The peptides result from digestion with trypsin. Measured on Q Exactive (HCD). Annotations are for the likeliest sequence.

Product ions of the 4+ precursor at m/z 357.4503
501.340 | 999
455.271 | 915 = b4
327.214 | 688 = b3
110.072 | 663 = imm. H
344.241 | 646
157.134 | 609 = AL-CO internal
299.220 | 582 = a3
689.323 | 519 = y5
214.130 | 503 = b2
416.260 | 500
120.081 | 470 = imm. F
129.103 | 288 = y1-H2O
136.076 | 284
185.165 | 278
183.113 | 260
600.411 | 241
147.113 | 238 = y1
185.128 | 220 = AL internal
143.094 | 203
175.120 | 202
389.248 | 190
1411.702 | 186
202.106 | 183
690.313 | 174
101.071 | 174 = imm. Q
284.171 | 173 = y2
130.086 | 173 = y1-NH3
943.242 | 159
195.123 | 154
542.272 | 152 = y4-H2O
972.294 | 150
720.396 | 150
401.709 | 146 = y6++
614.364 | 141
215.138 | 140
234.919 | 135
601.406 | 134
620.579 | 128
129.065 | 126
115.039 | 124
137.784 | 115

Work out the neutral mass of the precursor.
It is 1425.772 Da, since (m/z − 1.00728) × 4 gives that value.

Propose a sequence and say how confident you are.
RGLQVALEEFHK (prob. 0.99)

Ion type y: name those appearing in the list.
y1, y2, y5 and y6.

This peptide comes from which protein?
Retinoic acid receptor responder protein 2 (RARRES2, H9H322), residues 28 to 39 (other genes whose proteins hold it: 1).

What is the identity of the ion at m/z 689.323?
mz=689.323; ion=y5; description=the last 5 residues (EEFHK), charge 1+

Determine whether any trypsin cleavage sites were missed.
1 skipped, after R1.